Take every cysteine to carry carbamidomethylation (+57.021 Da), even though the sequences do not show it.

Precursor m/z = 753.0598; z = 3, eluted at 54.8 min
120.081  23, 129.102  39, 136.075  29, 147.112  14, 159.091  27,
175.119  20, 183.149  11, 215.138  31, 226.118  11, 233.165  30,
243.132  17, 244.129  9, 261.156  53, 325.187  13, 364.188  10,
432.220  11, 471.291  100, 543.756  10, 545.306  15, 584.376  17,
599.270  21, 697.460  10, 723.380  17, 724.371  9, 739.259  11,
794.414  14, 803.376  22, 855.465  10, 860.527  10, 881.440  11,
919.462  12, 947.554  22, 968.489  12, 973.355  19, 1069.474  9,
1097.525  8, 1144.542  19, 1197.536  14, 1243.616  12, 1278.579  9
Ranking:
  IEDKTHSEEQISYIIPINK (prob. 0.99)
Modified residues: none | Error: -2.7 ppm | Matched intensity: 56% | Cleavages seen: 11 of 18 | Source protein: Disintegrin and metalloproteinase domain-containing protein 32 (Adam32, Q8K410) | Precursor neutral mass: 2256.158 Da
Matched peaks: 471.291 (y4), 261.156 (y2), 129.102 (y1-H2O), 215.138 (a2), 136.075 (Imm-Y), 947.554 (y8), 599.270 (b10++), 243.132 (b2), 584.376 (y5), 147.112 (y1), 1197.536 (b10), 325.187 (internal PIN), 364.188 (internal ISY), 860.527 (y7), 697.460 (y6), 244.129 (y2-NH3), 1069.474 (b9), 724.371 (b6)

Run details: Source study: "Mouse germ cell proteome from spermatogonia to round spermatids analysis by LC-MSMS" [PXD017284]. Material from Mus musculus was analysed. The digesting enzyme was trypsin. Mass spectrometer Q Exactive HF, fragmentation HCD.